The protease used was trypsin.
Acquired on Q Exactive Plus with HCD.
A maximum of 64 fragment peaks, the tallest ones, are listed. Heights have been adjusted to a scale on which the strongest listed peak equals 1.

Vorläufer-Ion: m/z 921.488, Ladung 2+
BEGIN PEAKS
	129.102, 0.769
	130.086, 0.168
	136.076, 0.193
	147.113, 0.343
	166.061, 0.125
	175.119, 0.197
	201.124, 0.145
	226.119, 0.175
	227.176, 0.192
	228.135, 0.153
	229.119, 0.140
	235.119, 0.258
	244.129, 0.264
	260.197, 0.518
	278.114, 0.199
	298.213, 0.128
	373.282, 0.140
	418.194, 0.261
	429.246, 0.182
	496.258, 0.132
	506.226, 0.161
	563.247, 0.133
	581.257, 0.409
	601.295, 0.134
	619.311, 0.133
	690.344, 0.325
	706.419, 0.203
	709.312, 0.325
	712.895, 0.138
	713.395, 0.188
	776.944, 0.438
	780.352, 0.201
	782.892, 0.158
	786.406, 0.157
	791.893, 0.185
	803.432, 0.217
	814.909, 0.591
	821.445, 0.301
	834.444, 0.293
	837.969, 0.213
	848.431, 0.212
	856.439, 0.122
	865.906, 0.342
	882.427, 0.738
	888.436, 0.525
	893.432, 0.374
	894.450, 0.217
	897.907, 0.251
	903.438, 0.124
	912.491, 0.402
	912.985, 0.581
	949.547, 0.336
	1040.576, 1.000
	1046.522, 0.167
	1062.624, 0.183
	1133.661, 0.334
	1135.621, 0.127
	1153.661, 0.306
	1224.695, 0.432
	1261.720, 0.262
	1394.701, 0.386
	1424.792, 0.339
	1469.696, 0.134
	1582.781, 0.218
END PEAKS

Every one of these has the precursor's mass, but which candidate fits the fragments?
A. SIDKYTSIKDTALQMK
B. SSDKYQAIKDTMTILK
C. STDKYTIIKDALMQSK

Best fit: B
The b and y ions that match come to 4 for A, 22 for B and 2 for C.

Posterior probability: 0.99
What each peak is: y1-H2O at 129.102; y1-NH3 at 130.086; immonium Y at 136.076; y1 at 147.113; internal IL at 227.176; internal DK at 244.129; y2 at 260.197; y3 at 373.282; b4 at 418.194; b5-H2O at 563.247; b5 at 581.257; b11(2+) at 619.311; y6 at 706.419; b6 at 709.312; y12(2+) at 712.895; y12(2+) isotope at 713.395; y13(2+) at 776.944; b7 at 780.352; b14-H2O(2+) at 782.892; b14(2+) at 791.893; y7-H2O at 803.432; y7 at 821.445; b15(2+) at 848.431; b8 at 893.432; precursor-H2O(2+) at 912.491; precursor-H2O(2+) isotope at 912.985; y8 at 949.547; y9 at 1062.624; y10 at 1133.661; y11 at 1261.720; y12 at 1424.792; b13 at 1469.696; b14 at 1582.781